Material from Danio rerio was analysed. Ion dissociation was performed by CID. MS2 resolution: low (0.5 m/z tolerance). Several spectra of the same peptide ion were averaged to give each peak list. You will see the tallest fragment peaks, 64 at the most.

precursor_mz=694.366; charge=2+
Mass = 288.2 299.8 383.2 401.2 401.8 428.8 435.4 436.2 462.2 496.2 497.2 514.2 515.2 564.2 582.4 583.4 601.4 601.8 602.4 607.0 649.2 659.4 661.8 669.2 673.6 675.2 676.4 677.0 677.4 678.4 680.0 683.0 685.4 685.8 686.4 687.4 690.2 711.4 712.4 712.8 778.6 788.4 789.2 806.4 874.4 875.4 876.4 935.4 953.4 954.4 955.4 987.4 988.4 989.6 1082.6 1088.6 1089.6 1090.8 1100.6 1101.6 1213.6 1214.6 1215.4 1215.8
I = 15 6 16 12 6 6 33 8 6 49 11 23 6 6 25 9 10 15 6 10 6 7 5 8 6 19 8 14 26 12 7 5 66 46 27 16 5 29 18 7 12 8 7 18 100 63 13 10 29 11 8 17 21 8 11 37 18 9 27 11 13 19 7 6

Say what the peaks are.
y_2 288.2, y_3 435.4, y_4 582.4, y_5 711.4, y_6 874.4, y_7 987.4, y_8 1088.6, y_9 2+ 601.4, b_4 401.2, b_5 514.2, b_6 677.4, b_7 806.4, b_8 953.4, b_9 1100.6, b_10 1213.6, y_4-H2O 564.2, y_6-H2O 2+ 428.8, b_4-H2O 383.2, b_5-H2O 496.2, b_6-H2O 659.4, b_7-H2O 788.4, b_8-H2O 935.4, b_9-H2O 1082.6, precursor-H2O 2+ 685.4, y_3 iso1 436.2, b_5-H2O iso1 497.2, b_5 iso1 515.2, y_4 iso1 583.4, b_6 iso1 678.4, y_6 iso1 875.4, b_8 iso1 954.4, y_8 iso1 1089.6, b_9 iso1 1101.6

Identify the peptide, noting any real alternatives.
DALTLYEFFLR
Conf.: 99%

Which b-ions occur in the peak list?
b4, b5, b6, b7, b8, b9 and b10.

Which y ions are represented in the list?
y2, y3, y4, y5, y6, y7, y8 and y9.

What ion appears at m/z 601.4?
The peak at m/z 601.4 is assigned to y_9 2+, which represents the last 9 residues (LTLYEFFLR), charge 2+.